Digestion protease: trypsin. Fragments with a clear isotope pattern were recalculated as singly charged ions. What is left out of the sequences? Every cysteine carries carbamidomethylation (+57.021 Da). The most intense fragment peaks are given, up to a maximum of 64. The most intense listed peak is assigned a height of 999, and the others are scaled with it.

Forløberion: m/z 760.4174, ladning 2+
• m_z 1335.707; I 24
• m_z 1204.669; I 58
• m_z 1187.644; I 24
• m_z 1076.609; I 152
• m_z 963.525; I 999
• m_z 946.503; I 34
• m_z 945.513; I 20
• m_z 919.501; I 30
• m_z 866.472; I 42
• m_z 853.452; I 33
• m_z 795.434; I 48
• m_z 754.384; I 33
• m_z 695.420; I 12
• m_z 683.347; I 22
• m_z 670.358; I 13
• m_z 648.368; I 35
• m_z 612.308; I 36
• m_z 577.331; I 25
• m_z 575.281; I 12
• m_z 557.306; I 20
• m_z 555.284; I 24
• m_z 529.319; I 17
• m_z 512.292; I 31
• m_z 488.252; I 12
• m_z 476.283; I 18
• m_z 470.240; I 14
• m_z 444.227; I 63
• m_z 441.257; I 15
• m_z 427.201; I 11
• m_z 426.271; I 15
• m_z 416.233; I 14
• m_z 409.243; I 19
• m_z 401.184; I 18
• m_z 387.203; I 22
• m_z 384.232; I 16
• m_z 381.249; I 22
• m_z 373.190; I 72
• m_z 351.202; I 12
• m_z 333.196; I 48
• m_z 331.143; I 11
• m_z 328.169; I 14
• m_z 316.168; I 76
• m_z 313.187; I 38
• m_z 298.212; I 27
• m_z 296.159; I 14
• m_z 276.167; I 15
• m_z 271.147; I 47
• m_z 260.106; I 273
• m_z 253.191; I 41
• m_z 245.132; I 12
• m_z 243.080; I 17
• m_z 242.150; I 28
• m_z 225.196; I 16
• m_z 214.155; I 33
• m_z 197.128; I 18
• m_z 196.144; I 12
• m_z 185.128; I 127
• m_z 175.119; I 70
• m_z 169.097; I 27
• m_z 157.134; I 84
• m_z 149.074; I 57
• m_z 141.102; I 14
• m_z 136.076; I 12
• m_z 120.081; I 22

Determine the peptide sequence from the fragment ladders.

Precursor at m/z 760.4174 and 2+, hence neutral mass 1518.820 Da.

The y ions, taken from the C-terminus, build up from water plus a proton (19.018):
y1 175.119: +156.101 = R
y2 276.167: +101.048 = T
y4 476.283: +200.116 = a gap that fits L/I + S, or T + V (order open)
y5 577.331: +101.048 = T
y6 648.368: +71.037 = A
y7 795.434: +147.066 = F
y8 866.472: +71.038 = A
y9 963.525: +97.053 = P
y10 1076.609: +113.084 = L/I
y11 1204.669: +128.060 = Q
y12 1335.707: +131.038 = M
MH+ minus the last y ion: 184.12 = a gap that fits A + L/I (order open)

b ladder from the N-terminus, baseline proton = 1.007:
b2 185.128: +184.121 = a gap that fits A + L/I (order open)
b3 316.168: +131.040 = M
b4 444.227: +128.059 = Q
b5 557.306: +113.079 = L/I

Partial sequence: <gap 184.121>MQLPAFAT<gap 200.116>TR. Any L could be I.

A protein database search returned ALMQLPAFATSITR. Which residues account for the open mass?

184.121 = AL (calculated 184.121)
200.116 = SI (calculated 200.116)
The peptide's calculated mass is 1518.823 Da.

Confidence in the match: confident, 99%
Peak identities: 963.525 y9; 260.106 internal MQ; 1076.609 y10; 185.128 b2; 157.134 a2; 316.168 b3; 373.190 internal LMQ; 175.119 y1; 444.227 b4; 1204.669 y11; 795.434 y7; 866.472 y8; 648.368 y6; 946.503 y9-NH3; 214.155 internal QL-CO; 242.150 internal QL; 169.097 internal PA; 577.331 y5; 1335.707 y12; 1187.644 y11-NH3; 120.081 imm(F); 387.203 internal PAFA; 945.513 y9-H2O; 557.306 b5; 476.283 y4; 529.319 a5; 276.167 y2; 416.233 a4; 141.102 internal PA-CO; 470.240 internal MQLP; 575.281 internal PAFATS; 488.252 internal PAFAT; 245.132 internal LM; 427.201 b4-NH3